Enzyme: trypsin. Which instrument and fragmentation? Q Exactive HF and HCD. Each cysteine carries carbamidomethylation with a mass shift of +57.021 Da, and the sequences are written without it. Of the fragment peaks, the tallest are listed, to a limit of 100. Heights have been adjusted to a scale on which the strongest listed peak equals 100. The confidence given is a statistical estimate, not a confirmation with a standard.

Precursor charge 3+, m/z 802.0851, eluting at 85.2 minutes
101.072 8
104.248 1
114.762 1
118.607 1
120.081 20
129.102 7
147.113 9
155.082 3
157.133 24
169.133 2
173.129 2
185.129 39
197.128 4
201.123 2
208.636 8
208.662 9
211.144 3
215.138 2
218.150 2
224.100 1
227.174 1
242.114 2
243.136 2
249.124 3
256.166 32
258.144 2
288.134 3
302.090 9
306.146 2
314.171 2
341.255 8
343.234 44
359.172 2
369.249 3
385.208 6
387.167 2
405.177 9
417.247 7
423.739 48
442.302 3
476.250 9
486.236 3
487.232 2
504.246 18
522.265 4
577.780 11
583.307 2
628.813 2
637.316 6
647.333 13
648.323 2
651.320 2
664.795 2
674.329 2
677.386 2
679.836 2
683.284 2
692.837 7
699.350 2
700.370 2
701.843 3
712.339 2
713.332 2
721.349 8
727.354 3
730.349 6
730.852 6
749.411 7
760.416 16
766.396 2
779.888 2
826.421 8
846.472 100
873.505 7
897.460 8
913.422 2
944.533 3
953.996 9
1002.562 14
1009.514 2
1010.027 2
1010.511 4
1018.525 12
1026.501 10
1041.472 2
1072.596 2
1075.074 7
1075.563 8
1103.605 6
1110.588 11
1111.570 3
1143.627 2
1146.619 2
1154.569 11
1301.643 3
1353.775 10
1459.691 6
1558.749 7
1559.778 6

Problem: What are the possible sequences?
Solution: LSQNFHVAEQFTGVPGSYVPVK (prob. 0.99)

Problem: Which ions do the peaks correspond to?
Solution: 147.113 y1, 343.234 y3, 442.302 y4, 749.411 y7, 846.472 y8, 423.739 y8²⁺, 1002.562 y10, 1103.605 y11, 201.123 b2, 727.354 b6, 826.421 b7, 897.460 b8, 1026.501 b9, 1154.569 b10, 577.780 b10²⁺, 1301.643 b11, 651.320 b11²⁺, 701.843 b12²⁺, 1459.691 b13, 730.349 b13²⁺, 1558.749 b14, 779.888 b14²⁺, 129.102 y1-H2O, 692.837 b12-H2O²⁺, 721.349 b13-H2O²⁺, 173.129 a2, 155.082 internal PG, 169.133 internal VP-CO, 197.128 internal VP, 242.114 internal PGS, 249.124 internal FT, 258.144 internal TGV, 288.134 internal FTG-H2O, 306.146 internal FTG, 387.167 internal EQF-H2O, 405.177 internal EQF, 504.246 internal PGSYV, 101.072 imm Q, 120.081 imm F, 730.852 b13²⁺ 13C

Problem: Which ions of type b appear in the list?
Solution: b2, b6, b7, b8, b9, b10, b11, b12, b13 and b14.